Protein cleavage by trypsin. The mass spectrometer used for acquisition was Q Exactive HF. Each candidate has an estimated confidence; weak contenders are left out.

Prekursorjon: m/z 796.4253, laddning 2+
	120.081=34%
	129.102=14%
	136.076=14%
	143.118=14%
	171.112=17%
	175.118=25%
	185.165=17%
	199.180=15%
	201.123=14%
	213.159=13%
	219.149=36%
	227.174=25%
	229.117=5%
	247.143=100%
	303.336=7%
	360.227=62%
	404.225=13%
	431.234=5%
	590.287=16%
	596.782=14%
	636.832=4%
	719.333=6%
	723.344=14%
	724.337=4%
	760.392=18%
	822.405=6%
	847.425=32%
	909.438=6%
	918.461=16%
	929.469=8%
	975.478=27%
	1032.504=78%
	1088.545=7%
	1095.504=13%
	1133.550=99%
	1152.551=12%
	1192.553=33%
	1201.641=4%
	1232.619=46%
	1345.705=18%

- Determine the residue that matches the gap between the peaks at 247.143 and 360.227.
  Difference 113.084, in line with leucine or isoleucine (L/I) (residue mass 113.084).

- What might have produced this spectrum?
  VFIVTGGASGLGEGTAR 0.99

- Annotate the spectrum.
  {"120.08": "Imm-F", "143.12": "int(GL-CO)", "171.11": "int(GL)", "175.12": "y1", "185.17": "int(IV-CO)", "201.12": "int(VT)", "213.16": "int(IV)", "219.15": "a2", "247.14": "b2", "360.23": "b3", "404.23": "y4", "590.29": "y6", "760.39": "y8", "847.43": "y9", "918.46": "y10", "975.48": "y11", "1032.50": "y12", "1133.55": "y13", "1232.62": "y14", "1345.71": "y15"}

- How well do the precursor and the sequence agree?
  From the calculated m/z, 796.4256, an error of -0.3 ppm follows.

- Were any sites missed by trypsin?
  None present.

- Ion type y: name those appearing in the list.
  y1, y4, y6, y8, y9, y10, y11, y12, y13, y14 and y15.

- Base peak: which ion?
  m/z 247.143 is assigned as b2, that is, the first 2 residues (VF), charge 1+.